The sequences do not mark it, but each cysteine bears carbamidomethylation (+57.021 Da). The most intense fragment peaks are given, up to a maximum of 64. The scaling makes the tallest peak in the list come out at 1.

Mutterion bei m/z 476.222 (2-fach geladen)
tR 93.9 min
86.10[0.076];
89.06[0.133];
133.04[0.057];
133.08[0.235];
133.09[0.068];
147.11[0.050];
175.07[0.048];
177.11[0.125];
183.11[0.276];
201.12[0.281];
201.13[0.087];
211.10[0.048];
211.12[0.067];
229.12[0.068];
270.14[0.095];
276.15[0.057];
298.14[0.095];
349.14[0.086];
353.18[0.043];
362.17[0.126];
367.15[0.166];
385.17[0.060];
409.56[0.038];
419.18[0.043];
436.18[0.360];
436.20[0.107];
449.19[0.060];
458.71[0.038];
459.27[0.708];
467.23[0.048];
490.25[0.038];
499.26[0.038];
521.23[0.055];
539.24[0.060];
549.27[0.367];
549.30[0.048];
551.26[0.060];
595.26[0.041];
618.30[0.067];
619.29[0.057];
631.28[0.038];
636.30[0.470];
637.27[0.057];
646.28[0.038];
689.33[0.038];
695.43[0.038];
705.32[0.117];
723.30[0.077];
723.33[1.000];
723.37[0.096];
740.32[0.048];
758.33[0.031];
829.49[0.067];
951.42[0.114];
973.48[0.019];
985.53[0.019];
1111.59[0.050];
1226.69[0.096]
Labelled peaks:
147.11	y1
201.12	a2
229.12	b2
298.14	b3-18
362.17	y6^2
385.17	b4-18
436.18	y3
467.23	precursor-18^2
549.27	y4
618.30	y5-18
619.29	y5-17
636.30	y5
705.32	y6-18
723.33	y6
Candidates: {"EVSSLCEK": "98%"}
Mods: only the fixed ones; Share of listed intensity explained: 45%; Cleavages seen: 5 of 7; Neutral mass: 950.429 Da; Residues whose order the peaks leave open: E1-V2, C6-E7

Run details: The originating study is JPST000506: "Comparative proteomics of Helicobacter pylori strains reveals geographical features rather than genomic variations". Proteolysis was carried out with trypsin.